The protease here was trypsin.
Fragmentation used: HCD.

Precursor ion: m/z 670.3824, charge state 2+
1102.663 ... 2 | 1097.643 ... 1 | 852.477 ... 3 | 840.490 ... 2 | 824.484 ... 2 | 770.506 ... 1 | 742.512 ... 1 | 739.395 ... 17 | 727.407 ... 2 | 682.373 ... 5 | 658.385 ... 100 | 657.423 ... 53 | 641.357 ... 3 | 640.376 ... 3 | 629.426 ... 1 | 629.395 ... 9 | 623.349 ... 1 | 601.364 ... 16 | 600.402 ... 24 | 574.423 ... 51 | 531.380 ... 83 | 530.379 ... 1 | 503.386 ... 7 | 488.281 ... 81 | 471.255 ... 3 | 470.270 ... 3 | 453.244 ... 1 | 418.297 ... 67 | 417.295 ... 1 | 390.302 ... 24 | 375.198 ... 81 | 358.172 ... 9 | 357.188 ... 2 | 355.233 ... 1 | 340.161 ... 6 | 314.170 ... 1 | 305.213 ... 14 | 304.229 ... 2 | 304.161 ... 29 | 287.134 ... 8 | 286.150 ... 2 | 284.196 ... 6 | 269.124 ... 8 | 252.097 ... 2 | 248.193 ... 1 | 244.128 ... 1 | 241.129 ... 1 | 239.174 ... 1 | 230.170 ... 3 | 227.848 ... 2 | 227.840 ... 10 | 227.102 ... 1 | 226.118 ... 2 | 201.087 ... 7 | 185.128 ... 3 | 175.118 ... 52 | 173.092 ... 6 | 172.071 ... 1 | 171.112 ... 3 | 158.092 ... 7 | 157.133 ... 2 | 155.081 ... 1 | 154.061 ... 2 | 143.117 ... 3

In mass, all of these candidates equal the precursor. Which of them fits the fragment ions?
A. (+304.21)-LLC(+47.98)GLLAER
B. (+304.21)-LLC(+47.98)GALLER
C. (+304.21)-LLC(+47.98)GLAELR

A, sequence (+304.21)-LLC(+47.98)GLLAER. Matches (b and y ions) = 11 for A, 8 for B and 9 for C.

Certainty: 0.90
Fragment ions: 143.117 = int(GL-CO), 157.133 = int(LA-CO), 158.092 = y1-NH3, 171.112 = int(GL), 173.092 = int(AE-CO), 175.118 = y1, 185.128 = int(LA), 201.087 = int(AE), 284.196 = int(GLL), 286.150 = y2-H2O, 287.134 = y2-NH3, 304.161 = y2, 305.213 = intact tag, 314.170 = int(LAE), 355.233 = int(GLLA), 357.188 = y3-H2O, 358.172 = y3-NH3, 375.198 = y3, 390.302 = a1, 418.297 = b1, 470.270 = y4-H2O, 471.255 = y4-NH3, 488.281 = y4, 503.386 = a2, 531.380 = b2, 601.364 = y5, 640.376 = y6-H2O, 641.357 = y6-NH3, 658.385 = y6, 682.373 = b3, 739.395 = b4, 824.484 = a5, 852.477 = b5